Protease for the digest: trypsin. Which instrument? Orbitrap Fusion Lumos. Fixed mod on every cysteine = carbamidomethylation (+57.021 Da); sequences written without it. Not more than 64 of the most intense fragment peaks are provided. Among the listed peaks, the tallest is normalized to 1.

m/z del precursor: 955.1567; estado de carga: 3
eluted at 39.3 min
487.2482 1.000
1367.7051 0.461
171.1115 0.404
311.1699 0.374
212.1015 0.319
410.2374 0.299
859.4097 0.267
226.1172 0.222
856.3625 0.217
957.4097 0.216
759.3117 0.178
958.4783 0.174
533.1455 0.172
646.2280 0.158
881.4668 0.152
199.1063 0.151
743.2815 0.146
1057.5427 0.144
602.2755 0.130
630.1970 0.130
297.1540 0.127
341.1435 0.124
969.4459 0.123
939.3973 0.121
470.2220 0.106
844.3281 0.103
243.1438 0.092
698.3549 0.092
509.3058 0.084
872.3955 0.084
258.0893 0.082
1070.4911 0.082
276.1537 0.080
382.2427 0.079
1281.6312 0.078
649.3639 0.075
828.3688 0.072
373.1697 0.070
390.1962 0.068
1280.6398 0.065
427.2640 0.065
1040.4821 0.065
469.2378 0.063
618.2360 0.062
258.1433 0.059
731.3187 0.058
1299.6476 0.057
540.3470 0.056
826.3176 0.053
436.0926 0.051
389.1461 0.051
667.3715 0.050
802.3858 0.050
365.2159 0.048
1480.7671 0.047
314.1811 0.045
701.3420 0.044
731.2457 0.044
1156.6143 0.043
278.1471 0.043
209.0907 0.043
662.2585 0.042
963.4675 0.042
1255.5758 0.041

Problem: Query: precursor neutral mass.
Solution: By the relation M = (m/z − 1.00728) × 3, M is 2862.448 Da.

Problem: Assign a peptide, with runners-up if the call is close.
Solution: {"TPPCCDLIIANKIPNVVVGTVDPNEK": 0.99}

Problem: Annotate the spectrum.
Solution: a2+ at 171.1115, b2+ at 199.1063, int PN at 212.1015, int NK at 243.1438, int PC at 258.0893, y2-H2O+ at 258.1433, y2+ at 276.1537, b3-H2O+ at 278.1471, int PNV at 311.1699, int ANK at 314.1811, int PNE at 341.1435, y3-NH3+ at 373.1697, int CDL at 389.1461, y3+ at 390.1962, int PNVV at 410.2374, int IANK at 427.2640, int CCD at 436.0926, y4-H2O+ at 469.2378, y4-NH3+ at 470.2220, y4+ at 487.2482, int PNVVV at 509.3058, int PCCD at 533.1455, y5+ at 602.2755, int PPCCD at 630.1970, int PCCDL at 646.2280, y6+ at 701.3420, b6+ at 731.2457, int PPCCDL at 743.2815, int PCCDLI at 759.3117, y7+ at 802.3858, b7-H2O+ at 826.3176, b7+ at 844.3281, y8+ at 859.4097, b8-H2O+ at 939.3973, b8+ at 957.4097, y9+ at 958.4783, y10+ at 1057.5427, b9+ at 1070.4911, y11+ at 1156.6143, b11+ at 1255.5758, y13+ at 1367.7051